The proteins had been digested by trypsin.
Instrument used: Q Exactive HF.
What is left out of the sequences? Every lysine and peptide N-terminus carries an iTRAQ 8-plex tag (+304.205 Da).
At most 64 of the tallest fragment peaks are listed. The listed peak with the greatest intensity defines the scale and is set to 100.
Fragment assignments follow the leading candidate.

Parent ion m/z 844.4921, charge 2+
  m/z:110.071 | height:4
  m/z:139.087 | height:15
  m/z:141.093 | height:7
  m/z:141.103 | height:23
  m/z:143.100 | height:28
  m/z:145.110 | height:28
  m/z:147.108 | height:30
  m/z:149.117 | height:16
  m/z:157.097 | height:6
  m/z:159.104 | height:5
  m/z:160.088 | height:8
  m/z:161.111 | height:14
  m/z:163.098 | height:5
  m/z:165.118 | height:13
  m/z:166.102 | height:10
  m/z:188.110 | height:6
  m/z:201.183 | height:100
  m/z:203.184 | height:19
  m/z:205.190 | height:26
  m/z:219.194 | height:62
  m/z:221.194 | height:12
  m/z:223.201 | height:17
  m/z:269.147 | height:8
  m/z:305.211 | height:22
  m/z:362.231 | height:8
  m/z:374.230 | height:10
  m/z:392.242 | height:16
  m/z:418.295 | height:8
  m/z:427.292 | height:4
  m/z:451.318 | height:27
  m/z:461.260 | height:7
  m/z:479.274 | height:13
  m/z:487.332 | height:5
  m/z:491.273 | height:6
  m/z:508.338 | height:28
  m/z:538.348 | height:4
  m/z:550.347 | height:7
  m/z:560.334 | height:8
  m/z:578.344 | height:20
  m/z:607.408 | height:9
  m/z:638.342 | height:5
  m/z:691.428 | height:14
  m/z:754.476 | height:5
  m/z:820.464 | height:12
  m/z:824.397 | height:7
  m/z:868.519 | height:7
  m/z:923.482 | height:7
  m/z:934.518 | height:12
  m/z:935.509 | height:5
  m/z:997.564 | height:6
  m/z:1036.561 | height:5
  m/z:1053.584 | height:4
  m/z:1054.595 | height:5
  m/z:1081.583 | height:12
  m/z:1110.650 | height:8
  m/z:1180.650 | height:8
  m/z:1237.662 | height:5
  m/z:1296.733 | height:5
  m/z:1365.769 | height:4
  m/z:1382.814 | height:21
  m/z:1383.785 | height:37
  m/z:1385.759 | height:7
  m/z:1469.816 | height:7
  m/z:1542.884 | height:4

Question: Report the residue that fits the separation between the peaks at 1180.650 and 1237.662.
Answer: The residue mass of glycine (G) is 57.021, which matches the gap of 57.012.

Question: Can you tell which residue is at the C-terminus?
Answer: Lysine, i.e. K.

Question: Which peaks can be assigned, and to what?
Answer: 305.211 [tag ion], 392.242 [b1], 451.318 [y1], 461.260 [b2-H2O], 479.274 [b2], 508.338 [y2], 550.347 [a3], 560.334 [b3-H2O], 578.344 [b3], 607.408 [y3], 691.428 [b4], 754.476 [y4], 820.464 [b5], 868.519 [y5], 934.518 [b6], 997.564 [y6], 1053.584 [a7], 1054.595 [a7 isotope], 1081.583 [b7], 1110.650 [y7], 1180.650 [b8], 1237.662 [b9], 1296.733 [y9]

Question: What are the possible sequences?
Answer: SSVLENFVGK
Assignment confidence: confident, 99%
Could also be: -

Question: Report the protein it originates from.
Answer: Interferon-induced GTP-binding protein Mx (A0A3Q1GH94), residues 45 to 54; the same sequence is also encoded elsewhere (other genes: 4).

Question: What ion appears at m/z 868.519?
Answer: The ion at m/z 868.519 is y5, corresponding to the last 5 residues (NFVGK), charge 1+.